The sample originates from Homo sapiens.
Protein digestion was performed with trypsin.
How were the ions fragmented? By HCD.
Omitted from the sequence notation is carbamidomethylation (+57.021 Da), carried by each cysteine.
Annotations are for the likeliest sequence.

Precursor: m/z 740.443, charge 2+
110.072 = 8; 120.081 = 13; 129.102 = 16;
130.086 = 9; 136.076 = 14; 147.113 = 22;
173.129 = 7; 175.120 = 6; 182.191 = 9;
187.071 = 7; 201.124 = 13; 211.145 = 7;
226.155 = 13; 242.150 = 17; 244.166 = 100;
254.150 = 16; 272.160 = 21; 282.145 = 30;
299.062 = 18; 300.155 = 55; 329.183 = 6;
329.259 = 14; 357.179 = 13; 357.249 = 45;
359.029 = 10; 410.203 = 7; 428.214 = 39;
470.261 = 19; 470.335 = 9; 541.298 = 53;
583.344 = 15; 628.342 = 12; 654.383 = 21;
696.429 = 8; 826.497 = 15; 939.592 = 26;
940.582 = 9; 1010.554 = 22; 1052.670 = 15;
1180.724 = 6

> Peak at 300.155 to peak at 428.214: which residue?
The match is glutamine (Q): gap 128.059, residue mass 128.059.

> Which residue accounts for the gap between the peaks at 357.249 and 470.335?
The peaks are 113.086 apart, matching leucine or isoleucine (L/I) with residue mass 113.084.

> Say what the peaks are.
{"y_1 +K": 147.11, "y_2 +P": 244.17, "y_3 +L": 357.25, "y_4 +L": 470.34, "y_7 +DQL": 826.50, "y_8 +L": 939.59, "y_9 +I": 1052.67, "y_10 +Q": 1180.72, "b_2 +(ac)-GS": 187.07, "b_3 +L": 300.16, "b_4 +Q": 428.21, "b_5 +I": 541.30, "b_6 +L": 654.38, "b_9 +DQL": 1010.55, "y_1-H2O": 129.10, "y_1-NH3": 130.09, "y_2-H2O": 226.16, "b_3-H2O": 282.15, "b_4-H2O": 410.20, "a_3": 272.16, "int. SL-CO": 173.13, "int. SL": 201.12, "int. LP": 211.15, "int. LQ": 242.15, "int. SLQ": 329.18, "int. LDQ": 357.18, "int. QILD": 470.26}

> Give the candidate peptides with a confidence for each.
(ac)-GSLQILDQLLLPK
Conf.: 0.99

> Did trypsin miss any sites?
Zero.

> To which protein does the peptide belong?
Methylthioribose-1-phosphate isomerase (MRI1, Q9BV20), residues 11 to 23.

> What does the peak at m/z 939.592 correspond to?
The signal at m/z 939.592 is annotated y_8: the last 8 residues (LDQLLLPK), charge 1+.

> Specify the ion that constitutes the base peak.
That peak, m/z 244.166, is y_2: the last 2 residues (PK), charge 1+.